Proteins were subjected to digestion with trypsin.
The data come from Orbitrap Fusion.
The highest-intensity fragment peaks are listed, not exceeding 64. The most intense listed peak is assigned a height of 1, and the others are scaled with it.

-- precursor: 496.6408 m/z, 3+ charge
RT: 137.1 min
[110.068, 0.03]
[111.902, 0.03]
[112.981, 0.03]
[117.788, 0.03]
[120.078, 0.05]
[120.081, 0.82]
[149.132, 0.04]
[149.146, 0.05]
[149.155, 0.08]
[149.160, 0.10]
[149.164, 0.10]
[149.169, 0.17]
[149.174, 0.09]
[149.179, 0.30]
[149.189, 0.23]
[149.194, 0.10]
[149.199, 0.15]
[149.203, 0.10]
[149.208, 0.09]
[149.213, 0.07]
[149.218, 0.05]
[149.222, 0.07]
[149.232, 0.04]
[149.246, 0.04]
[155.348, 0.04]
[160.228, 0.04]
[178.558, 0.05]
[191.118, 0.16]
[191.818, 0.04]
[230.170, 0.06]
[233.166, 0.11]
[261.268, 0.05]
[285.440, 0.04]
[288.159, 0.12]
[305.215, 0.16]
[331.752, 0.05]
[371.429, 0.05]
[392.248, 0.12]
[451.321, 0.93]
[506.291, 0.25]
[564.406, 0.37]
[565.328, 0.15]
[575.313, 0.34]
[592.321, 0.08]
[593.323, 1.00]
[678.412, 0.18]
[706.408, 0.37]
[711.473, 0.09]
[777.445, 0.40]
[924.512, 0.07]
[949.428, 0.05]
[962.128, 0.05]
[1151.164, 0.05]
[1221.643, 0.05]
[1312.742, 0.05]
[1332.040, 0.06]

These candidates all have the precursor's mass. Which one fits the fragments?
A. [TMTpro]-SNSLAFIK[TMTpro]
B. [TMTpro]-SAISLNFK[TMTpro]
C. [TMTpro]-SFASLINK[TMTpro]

A
b and y ions matched to peaks: 9 for A, 2 for B and 2 for C.

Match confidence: near certain, 99%
Matched peaks:
593.323 b3
451.321 y1
120.081 imm. F
777.445 b5
706.408 b4
564.406 y2
575.313 b3-H2O
506.291 b2
678.412 a4
305.215 whole tag
565.328 a3
392.248 b1
711.473 y3
924.512 b6